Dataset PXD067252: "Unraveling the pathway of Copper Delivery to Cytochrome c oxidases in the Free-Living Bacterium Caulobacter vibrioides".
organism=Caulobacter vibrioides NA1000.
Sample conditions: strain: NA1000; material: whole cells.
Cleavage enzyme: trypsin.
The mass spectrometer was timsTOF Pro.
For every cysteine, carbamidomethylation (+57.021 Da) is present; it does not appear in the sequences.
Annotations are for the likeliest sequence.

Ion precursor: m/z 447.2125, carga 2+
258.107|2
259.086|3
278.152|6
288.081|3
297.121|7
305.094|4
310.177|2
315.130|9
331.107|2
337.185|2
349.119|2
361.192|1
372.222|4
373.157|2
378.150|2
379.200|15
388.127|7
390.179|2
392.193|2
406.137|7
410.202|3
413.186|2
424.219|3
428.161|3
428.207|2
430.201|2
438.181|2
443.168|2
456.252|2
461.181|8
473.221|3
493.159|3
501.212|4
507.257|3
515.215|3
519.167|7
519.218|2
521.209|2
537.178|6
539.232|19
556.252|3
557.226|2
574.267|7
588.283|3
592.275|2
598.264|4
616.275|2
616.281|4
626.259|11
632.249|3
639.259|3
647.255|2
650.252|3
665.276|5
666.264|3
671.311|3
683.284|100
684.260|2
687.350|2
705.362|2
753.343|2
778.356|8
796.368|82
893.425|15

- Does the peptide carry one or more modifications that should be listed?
  No, there is none to report.

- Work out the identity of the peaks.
  * 278.152 = y2 +MK
* 379.200 = y3 +T
* 539.232 = y4 +C
* 626.259 = y5 +S
* 683.284 = y6 +G
* 796.368 = y7 +L
* 616.275 = b6
* 361.192 = y3-18
* 665.276 = y6-18
* 778.356 = y7-18
* 390.179 = y7-17^2
* 337.185 = b4-18
* 598.264 = b6-18
* 588.283 = a6
* 893.425 = p
* 305.094 = internal GSC
* 331.107 = internal SCT-18
* 349.119 = internal SCT
* 406.137 = internal GSCT

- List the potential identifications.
  1. PLGSCTMK (prob. 99%)

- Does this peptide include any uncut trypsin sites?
  No site was missed.